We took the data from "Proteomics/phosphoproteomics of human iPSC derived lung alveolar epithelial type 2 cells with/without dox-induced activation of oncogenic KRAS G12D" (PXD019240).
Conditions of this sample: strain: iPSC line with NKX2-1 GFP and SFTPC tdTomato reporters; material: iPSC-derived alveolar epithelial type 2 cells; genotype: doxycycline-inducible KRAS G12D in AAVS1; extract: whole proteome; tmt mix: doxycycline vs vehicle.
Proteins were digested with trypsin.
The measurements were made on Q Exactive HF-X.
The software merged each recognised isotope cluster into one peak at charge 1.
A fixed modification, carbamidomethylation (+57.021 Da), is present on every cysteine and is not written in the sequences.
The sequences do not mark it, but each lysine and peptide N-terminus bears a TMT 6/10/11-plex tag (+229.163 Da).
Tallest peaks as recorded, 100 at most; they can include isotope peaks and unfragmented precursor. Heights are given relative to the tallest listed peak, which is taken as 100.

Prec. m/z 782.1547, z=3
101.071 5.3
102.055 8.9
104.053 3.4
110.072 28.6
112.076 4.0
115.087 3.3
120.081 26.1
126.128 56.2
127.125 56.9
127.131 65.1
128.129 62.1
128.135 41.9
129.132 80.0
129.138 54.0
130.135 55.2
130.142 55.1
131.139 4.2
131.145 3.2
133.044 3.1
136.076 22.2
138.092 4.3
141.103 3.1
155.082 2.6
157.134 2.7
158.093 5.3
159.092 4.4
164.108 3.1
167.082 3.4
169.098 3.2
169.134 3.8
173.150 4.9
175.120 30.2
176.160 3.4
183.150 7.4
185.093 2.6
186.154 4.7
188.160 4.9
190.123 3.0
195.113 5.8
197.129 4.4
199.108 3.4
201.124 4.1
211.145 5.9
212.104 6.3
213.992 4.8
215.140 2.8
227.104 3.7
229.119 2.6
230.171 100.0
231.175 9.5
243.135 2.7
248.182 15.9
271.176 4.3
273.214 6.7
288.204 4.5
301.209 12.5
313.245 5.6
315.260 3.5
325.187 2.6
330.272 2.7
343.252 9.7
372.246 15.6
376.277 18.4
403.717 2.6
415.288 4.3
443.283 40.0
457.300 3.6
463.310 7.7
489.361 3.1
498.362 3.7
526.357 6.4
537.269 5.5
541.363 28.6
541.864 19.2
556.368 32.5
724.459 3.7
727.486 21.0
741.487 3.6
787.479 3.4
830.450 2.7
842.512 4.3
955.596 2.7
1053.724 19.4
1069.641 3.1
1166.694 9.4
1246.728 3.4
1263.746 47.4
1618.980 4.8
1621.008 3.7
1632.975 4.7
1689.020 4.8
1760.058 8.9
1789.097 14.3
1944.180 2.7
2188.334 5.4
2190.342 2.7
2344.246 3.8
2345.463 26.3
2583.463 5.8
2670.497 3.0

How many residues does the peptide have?
Length: 19 residues.

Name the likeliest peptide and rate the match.
AAALPAKPPNLDAALALLR, probability 0.99

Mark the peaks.
175.120 [y1 +R] | 288.204 [y2 +L] | 727.486 [y7] | 842.512 [y8 +D] | 955.596 [y9 +L] | 1069.641 [y10 +N] | 1166.694 [y11 +P] | 1263.746 [y12 +P] | 1621.008 [y13 +K] | 1789.097 [y15 +PA] | 301.209 [b1 +A] | 372.246 [b2 +A] | 443.283 [b3 +A] | 556.368 [b4 +L] | 724.459 [b6 +PA] | 541.363 [b7 2+ +K] | 1689.020 [b13] | 1760.058 [b14 +A] | 1944.180 [b16 +LA] | 158.093 [y1-NH3] | 271.176 [y2-NH3] | 1246.728 [y12-NH3] | 273.214 [a1] | 415.288 [a3] | 325.187 [internal-PNL] | 526.357 [internal-PAK] | 537.269 [internal-PPNLD] | 230.171 [tag ion] | 126.128 [reporter ion] | 127.125 [reporter ion] | 127.131 [reporter ion] | 128.129 [reporter ion] | 128.135 [reporter ion] | 129.132 [reporter ion] | 129.138 [reporter ion] | 130.135 [reporter ion] | 130.142 [reporter ion] | 131.139 [reporter ion] | 131.145 [reporter ion] | 231.175 [tag ion M+1] | 541.864 [b7 2+ M+1]

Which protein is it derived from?
Protein FAM89A (FAM89A, Q96GI7), residues 76 to 94.

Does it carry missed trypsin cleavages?
No, none.

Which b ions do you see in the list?
b1, b2, b3, b4, b6, b7, b13, b14 and b16.

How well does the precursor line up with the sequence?
theoretical_mz=782.1542; error=+0.6 ppm.